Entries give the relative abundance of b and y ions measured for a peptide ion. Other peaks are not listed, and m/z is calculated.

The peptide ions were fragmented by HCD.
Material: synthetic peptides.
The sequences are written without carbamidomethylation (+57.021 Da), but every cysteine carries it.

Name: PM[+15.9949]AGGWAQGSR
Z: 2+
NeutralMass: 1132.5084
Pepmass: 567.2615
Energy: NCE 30
mzs: [1036.463, 889.427, 818.390, 815.350, 761.369, 704.347, 687.292, 616.255, 518.735, 518.268, 447.231, 373.154, 319.172, 316.133, 262.151, 245.095, 175.119]
intensities: [15, 100, 42, 1, 15, 8, 1, 2, 8, 17, 8, 2, 9, 15, 1, 48, 7]
assignment: ["y(10)", "y(9)", "y(8)", "b(8)", "y(7)", "y(6)", "b(7)", "b(6)", "y(10)++", "y(5)", "y(4)", "b(4)", "y(3)", "b(3)", "y(2)", "b(2)", "y(1)"]

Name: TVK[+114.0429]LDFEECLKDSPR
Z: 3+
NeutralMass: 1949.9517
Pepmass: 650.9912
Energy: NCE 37
mzs: [1395.621, 1280.594, 1133.526, 1004.483, 875.925, 875.440, 754.856, 715.410, 698.314, 640.801, 602.326, 567.266, 502.745, 474.231, 443.261, 438.224, 359.204, 358.208, 272.172, 201.123, 175.119]
intensities: [34, 20, 32, 48, 15, 46, 33, 36, 48, 38, 61, 14, 13, 50, 30, 12, 100, 3, 22, 38, 26]
assignment: ["y(11)", "y(10)", "y(9)", "y(8)", "y(13)++", "y(7)", "y(12)++", "y(6)", "y(11)++", "y(10)++", "y(5)", "y(9)++", "y(8)++", "y(4)", "b(3)", "y(7)++", "y(3)", "y(6)++", "y(2)", "b(2)", "y(1)"]

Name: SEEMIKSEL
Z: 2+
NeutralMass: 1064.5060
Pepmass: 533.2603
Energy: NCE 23
mzs: [934.419, 849.439, 805.376, 720.396, 718.344, 590.249, 589.356, 489.744, 477.165, 476.271, 467.713, 425.223, 360.702, 348.177, 346.124, 261.145, 217.082, 132.102]
intensities: [23, 100, 5, 42, 7, 11, 30, 2, 17, 38, 7, 6, 1, 5, 36, 2, 91, 22]
assignment: ["b(8)", "y(7)", "b(7)", "y(6)", "b(6)", "b(5)", "y(5)", "y(8)++", "b(4)", "y(4)", "b(8)++", "y(7)++", "y(6)++", "y(3)", "b(3)", "y(2)", "b(2)", "y(1)"]

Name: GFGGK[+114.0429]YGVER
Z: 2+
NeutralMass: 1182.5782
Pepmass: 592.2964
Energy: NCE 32
mzs: [979.496, 922.474, 865.453, 724.341, 623.315, 563.786, 561.278, 490.251, 461.741, 460.251, 433.230, 403.230, 312.161, 304.162, 262.119, 205.097, 175.119]
intensities: [88, 22, 17, 5, 100, 24, 7, 23, 22, 47, 21, 7, 11, 12, 7, 18, 20]
assignment: ["y(8)", "y(7)", "y(6)", "b(6)", "y(5)", "y(9)++", "b(5)", "y(8)++", "y(7)++", "y(4)", "y(6)++", "y(3)", "y(5)++", "y(2)", "b(3)", "b(2)", "y(1)"]

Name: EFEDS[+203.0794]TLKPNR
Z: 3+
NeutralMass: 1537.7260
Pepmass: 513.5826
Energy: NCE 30
mzs: [728.441, 631.815, 627.394, 521.188, 514.310, 386.215, 364.724, 314.200, 289.162, 277.118, 257.658, 175.119]
intensities: [14, 1, 22, 1, 43, 100, 6, 1, 1, 8, 1, 7]
assignment: ["y(6)", "y(9)++", "y(5)", "b(4)", "y(4)", "y(3)", "y(6)++", "y(5)++", "y(2)", "b(2)", "y(4)++", "y(1)"]

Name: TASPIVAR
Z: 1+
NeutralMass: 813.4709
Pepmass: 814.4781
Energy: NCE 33
mzs: [640.366, 569.329, 470.261, 458.309, 357.177, 345.224, 246.156, 175.119]
intensities: [8, 26, 80, 7, 100, 9, 13, 60]
assignment: ["b(7)", "b(6)", "b(5)", "y(4)", "b(4)", "y(3)", "y(2)", "y(1)"]